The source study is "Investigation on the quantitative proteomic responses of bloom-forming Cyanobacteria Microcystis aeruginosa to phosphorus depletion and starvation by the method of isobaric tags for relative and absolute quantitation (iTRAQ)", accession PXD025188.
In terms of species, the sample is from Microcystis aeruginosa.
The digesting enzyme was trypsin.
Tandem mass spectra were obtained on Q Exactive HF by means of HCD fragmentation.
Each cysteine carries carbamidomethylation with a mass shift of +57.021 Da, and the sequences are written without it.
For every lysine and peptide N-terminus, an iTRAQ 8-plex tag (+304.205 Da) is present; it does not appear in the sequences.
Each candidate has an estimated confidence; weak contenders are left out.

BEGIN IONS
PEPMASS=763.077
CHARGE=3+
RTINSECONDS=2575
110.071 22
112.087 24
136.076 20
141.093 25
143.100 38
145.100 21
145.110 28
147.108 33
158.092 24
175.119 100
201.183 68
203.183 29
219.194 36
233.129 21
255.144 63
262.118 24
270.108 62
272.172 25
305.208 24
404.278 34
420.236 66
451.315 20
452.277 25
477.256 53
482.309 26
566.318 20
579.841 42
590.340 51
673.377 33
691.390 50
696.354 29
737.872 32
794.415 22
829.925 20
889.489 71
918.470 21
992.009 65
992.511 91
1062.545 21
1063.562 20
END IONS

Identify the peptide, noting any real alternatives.
FNFSAEELRPYFPLPR
Estimated confidence: 0.99

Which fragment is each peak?
175.119 is y1, 889.489 is y7, 255.144 is y2-NH3, 579.841 is y9(2+), 696.354 is b3-NH3, 482.309 is y4, 452.277 is b1, 272.172 is y2, 112.087 is immonium R-NH3, 158.092 is y1-NH3, 918.470 is y15(2+), 829.925 is b11(2+), 566.318 is b2, 136.076 is immonium Y